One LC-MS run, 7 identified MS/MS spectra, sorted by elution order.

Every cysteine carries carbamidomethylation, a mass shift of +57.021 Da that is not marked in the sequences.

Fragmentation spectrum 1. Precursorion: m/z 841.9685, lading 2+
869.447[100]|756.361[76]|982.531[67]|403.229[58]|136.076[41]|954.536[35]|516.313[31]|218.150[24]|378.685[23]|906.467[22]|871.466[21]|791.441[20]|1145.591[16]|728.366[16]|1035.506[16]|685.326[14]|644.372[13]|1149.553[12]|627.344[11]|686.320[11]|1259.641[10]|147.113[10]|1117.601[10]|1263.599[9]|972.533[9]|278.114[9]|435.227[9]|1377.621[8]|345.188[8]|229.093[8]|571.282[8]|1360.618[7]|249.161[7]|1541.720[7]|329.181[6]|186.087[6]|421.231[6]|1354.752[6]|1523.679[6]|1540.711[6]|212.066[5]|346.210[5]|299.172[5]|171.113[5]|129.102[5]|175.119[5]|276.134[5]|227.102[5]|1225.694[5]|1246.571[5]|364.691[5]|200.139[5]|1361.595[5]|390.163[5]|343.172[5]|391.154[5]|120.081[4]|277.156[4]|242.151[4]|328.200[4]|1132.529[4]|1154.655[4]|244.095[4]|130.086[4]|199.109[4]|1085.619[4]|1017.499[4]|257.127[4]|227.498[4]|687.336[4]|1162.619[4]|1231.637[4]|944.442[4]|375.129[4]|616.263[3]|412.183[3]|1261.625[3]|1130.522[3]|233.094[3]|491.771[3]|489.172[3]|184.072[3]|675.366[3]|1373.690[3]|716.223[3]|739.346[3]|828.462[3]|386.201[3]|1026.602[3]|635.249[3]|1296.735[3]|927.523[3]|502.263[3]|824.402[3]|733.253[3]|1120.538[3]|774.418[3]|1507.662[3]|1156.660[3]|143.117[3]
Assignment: GLASPTAITPVASPVSSK
Posterior probability: 90%
Could also be: none
Modified residues: none
Monoisotopic mass: 1681.9251 Da
Matched intensity: 10%
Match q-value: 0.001
Species: Bos taurus
Ions assigned:
- y1, 147.113
- y7, 675.366
- y10, 972.533
- y11, 1085.619
- y12, 1156.660
- y14, 1354.752
- b2, 171.113
- b3, 242.151
- b4, 329.181
- y1-H2O, 129.102
- y1-NH3, 130.086
- y10-H2O, 954.536
- a2, 143.117
Another precursor seems to contribute: TSRPENAIIYNNNEDFQIGQAK, 3+, precursor 841.41. Ions: y2 218.150, b3 345.188, y3 346.210, y4 403.229, y5 516.313, b5 571.282, y6 644.372, b6 685.326, b7 756.361, y7 791.441, b8 869.447, y8 906.467, b9 982.531, y9 1035.506, b10 1145.591, y10 1149.553, b11 1259.641, y11 1263.599, y13 1540.711

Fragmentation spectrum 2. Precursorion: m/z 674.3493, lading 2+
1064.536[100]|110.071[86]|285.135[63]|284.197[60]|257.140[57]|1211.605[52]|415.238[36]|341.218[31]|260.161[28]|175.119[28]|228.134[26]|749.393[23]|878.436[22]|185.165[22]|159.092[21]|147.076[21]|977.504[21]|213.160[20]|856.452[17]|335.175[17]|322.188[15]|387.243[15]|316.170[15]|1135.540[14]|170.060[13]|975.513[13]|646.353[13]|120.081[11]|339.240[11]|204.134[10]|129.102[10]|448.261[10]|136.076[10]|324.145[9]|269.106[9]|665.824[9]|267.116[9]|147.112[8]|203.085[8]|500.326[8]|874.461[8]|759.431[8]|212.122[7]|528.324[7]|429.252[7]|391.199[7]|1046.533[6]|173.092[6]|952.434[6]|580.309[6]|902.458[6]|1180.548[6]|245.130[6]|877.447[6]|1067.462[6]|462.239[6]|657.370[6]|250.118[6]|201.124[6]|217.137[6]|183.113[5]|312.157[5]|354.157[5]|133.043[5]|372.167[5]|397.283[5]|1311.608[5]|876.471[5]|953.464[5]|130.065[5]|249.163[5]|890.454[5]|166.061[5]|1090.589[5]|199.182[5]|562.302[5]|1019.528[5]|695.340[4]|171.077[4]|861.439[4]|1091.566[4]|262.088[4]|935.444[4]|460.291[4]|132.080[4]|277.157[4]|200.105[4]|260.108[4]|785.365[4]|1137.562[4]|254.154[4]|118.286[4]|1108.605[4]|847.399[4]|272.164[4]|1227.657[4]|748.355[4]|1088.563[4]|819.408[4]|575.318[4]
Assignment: LVCTDIADVSVR
Posterior probability: 90%
Could also be: none
Modified residues: only the fixed ones
Monoisotopic mass: 1346.6864 Da
Matched intensity: 12%
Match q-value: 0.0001
Species: Bos taurus
Ions assigned:
- y1, 175.119
- y4, 460.291
- y5, 575.318
- y6, 646.353
- y7, 759.431
- y8, 874.461
- y9, 975.513
- y10, 1135.540
- b2, 213.160
- y8-H2O, 856.452
- a2, 185.165
- imm(C(cam)), 133.043

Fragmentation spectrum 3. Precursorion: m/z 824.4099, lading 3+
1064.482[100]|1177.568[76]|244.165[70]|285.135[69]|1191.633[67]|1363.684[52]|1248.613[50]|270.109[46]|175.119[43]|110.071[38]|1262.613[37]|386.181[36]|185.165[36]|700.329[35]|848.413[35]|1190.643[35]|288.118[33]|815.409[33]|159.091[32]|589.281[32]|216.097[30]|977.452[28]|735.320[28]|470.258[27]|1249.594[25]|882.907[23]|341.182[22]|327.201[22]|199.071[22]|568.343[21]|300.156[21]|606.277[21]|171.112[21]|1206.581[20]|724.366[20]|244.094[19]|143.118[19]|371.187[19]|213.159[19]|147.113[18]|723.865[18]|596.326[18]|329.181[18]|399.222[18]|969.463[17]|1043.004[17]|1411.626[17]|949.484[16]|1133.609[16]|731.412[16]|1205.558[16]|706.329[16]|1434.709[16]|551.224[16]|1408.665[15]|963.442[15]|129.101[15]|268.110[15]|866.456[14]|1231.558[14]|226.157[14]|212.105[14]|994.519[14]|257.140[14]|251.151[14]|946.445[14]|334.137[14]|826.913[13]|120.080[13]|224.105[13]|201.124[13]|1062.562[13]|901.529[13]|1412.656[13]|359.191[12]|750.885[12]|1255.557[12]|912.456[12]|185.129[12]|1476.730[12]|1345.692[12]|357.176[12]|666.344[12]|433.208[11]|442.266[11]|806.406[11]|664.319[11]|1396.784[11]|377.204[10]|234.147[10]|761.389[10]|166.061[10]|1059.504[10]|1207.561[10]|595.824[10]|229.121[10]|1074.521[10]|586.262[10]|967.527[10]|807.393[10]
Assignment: ESAVFDAVMICSGHHVYPNIPK
Posterior probability: 90%
Could also be: none
Modified residues: only the fixed ones
Monoisotopic mass: 2470.1773 Da
Matched intensity: 17%
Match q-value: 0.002
Species: Bos taurus
Ions assigned:
- y1, 147.113
- y2, 244.165
- y5, 568.343
- y6, 731.412
- y8, 967.527
- y12, 1408.665
- y13++, 761.389
- y14++, 826.913
- y17++, 969.463
- y18++, 1043.004
- b3, 288.118
- y1-H2O, 129.101
- b2-H2O, 199.071
- b3-H2O, 270.109
- imm(H), 110.071
- imm(F), 120.080

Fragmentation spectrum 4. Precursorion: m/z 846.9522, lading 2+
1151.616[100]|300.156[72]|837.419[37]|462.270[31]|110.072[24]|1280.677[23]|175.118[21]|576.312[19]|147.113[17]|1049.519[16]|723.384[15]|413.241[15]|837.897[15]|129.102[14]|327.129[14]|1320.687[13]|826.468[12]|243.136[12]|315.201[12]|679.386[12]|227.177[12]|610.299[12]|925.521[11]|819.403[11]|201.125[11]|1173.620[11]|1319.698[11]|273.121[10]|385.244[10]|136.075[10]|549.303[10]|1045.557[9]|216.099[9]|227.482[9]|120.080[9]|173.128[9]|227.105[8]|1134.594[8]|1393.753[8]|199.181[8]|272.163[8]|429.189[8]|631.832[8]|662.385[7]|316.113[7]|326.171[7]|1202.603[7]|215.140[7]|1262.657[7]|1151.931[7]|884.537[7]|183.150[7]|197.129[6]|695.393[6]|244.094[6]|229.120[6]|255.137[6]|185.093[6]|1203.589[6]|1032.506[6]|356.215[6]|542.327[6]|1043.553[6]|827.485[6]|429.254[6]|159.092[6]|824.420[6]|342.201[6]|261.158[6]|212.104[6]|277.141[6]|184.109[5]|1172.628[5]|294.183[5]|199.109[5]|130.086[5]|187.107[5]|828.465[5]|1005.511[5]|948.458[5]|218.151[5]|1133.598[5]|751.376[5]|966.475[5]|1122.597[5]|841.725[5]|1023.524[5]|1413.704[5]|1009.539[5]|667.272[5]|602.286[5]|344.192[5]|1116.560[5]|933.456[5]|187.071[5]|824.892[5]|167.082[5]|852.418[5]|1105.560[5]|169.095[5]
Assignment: ADLLEPEVFHLNPAK
Posterior probability: 99%
Could also be: none
Modified residues: none
Monoisotopic mass: 1691.8883 Da
Matched intensity: 45%
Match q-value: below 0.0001
Species: Bos taurus
Ions assigned:
- y1, 147.113
- y2, 218.151
- y3, 315.201
- y5, 542.327
- y6, 679.386
- y7, 826.468
- y8, 925.521
- y10, 1151.616
- y10++, 576.312
- y11, 1280.677
- y12, 1393.753
- b2, 187.071
- b3, 300.156
- b4, 413.241
- y1-H2O, 129.102
- y1-NH3, 130.086
- y2-NH3, 201.125
- y10-H2O, 1133.598
- y10-NH3, 1134.594
- y11-H2O, 1262.657
- y11-H2O++, 631.832
- a3, 272.163
- a4, 385.244
- PEV internal, 326.171
- DLL internal, 342.201
- PEVFH internal, 610.299
- PEVFHL internal, 723.384
- imm(H), 110.072
- imm(F), 120.080

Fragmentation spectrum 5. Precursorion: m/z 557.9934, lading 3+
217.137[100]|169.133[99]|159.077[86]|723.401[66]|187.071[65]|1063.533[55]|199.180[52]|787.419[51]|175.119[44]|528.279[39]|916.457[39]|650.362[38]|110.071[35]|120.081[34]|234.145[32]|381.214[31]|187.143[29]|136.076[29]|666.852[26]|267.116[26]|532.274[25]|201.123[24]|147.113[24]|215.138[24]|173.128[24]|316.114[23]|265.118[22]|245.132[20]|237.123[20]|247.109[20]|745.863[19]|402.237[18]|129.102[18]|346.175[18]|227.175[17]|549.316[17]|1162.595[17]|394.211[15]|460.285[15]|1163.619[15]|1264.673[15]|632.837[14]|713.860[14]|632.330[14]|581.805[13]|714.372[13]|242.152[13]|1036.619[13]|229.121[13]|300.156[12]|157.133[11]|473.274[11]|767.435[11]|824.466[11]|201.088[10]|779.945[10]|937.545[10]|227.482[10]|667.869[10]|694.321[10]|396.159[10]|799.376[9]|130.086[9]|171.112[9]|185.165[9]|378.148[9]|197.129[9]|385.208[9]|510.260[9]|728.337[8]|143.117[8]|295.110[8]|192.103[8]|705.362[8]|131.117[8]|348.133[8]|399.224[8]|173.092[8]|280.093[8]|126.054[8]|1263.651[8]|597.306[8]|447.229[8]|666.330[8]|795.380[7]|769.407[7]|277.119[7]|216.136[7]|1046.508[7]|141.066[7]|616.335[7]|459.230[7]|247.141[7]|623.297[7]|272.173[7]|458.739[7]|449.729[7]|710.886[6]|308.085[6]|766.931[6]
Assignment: IIITIVEEVETTRR
Posterior probability: 90%
Could also be: none
Modified residues: none
Monoisotopic mass: 1670.9567 Da
Matched intensity: 14%
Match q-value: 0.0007
Species: Bos taurus
Ions assigned:
- y1, 175.119
- y6++, 381.214
- y8++, 510.260
- y10++, 616.335
- y11++, 666.852
- y12++, 723.401
- y13++, 779.945
- b2, 227.175
- a2, 199.180
Another precursor seems to contribute: IMYTVFEHTFQVR, 3+, precursor 557.62. Ions: b2 245.132, y4 549.316, y5 650.362, y6 787.419, y7 916.457, y8 1063.533, y9 1162.595, y10 1263.651

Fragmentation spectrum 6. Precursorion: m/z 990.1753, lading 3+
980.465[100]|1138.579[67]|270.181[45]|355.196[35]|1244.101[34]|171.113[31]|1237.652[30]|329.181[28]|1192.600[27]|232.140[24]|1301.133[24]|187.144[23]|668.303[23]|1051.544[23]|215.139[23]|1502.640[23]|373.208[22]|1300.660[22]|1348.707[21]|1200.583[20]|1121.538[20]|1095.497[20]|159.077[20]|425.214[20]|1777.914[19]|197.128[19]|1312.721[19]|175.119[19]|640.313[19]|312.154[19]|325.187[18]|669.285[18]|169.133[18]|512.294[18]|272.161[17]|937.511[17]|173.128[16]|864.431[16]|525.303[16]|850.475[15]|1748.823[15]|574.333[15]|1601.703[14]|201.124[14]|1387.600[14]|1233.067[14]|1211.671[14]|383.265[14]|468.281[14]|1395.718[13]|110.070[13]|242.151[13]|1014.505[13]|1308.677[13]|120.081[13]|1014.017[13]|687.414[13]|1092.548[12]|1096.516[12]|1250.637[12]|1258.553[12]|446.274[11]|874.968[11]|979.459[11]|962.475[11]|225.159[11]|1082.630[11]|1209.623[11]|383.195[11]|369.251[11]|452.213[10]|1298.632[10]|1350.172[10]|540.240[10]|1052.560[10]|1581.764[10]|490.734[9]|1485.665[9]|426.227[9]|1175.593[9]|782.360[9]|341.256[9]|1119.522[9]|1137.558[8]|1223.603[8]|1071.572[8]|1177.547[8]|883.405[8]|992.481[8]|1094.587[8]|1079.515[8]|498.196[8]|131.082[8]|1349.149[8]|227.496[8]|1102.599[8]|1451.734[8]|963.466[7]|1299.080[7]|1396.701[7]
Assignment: VAVVLSGCGVYDGTELHEASSILVHLSR
Posterior probability: 90%
Could also be: none
Modified residues: only the fixed ones
Monoisotopic mass: 2967.5124 Da
Matched intensity: 16%
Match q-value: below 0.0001
Ions assigned:
- y1, 175.119
- y4, 512.294
- y10, 1082.630
- y11, 1211.671
- y16++, 874.968
- y18++, 1014.017
- y22++, 1200.583
- y23++, 1244.101
- y25++, 1350.172
- b2, 171.113
- b3, 270.181
- b4, 369.251
- a4, 341.256
- imm(H), 110.070

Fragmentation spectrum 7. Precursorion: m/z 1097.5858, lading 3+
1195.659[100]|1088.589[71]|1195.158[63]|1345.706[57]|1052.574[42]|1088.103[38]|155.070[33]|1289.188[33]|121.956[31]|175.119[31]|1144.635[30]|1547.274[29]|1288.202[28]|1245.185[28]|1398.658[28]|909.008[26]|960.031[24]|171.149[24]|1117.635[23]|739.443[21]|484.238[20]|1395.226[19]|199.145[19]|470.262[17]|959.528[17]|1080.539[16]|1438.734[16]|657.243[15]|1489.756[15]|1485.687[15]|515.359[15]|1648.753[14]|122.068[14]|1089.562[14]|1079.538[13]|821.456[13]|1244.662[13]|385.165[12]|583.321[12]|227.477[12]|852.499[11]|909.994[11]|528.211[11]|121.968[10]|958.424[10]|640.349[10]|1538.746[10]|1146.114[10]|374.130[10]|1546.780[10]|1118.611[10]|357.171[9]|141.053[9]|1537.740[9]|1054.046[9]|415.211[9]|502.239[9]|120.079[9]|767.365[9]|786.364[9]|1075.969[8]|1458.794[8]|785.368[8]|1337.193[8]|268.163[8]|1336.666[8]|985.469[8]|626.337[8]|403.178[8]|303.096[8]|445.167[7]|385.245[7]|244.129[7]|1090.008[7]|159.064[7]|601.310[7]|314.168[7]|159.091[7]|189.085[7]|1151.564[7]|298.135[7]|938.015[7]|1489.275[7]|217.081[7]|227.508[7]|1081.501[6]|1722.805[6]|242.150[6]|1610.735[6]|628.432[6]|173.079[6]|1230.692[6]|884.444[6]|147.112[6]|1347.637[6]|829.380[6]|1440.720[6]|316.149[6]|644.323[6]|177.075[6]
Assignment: VVDTSVDSVTLAWTPVSGVSSYILSWRPLR
Posterior probability: 90%
Could also be: none
Modified residues: none
Monoisotopic mass: 3289.7347 Da
Matched intensity: 45%
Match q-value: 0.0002
Species: Bos taurus
Ions assigned:
- y1, 175.119
- y16++, 909.008
- y17++, 959.528
- y18++, 1052.574
- y19++, 1088.103
- y20++, 1144.635
- y21++, 1195.158
- y23++, 1288.202
- y24++, 1345.706
- y25++, 1395.226
- y27++, 1489.275
- y28++, 1546.780
- b2, 199.145
- b3, 314.168
- b4, 415.211
- b6, 601.310
- y12-H2O, 1458.794
- y24-NH3++, 1337.193
- b5-H2O, 484.238
- b8-H2O, 785.368
- b9-H2O, 884.444
- b10-H2O, 985.469
- a2, 171.149
- VSG internal, 244.129
- VDT internal, 316.149
- VTLA internal, 385.245
- VDTS internal, 403.178
- imm(W), 159.091
- y17++ isotope, 960.031
- y21++ isotope, 1195.659
- y28++ isotope, 1547.274

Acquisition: In terms of species, the sample is from Bos taurus. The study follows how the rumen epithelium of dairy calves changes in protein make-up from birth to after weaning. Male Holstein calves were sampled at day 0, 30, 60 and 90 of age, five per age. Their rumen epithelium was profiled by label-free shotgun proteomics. Conditions of this sample: strain: Holstein; material: rumen epithelium. The protease here was trypsin. Mass spectrometer Q Exactive HF, fragmentation HCD.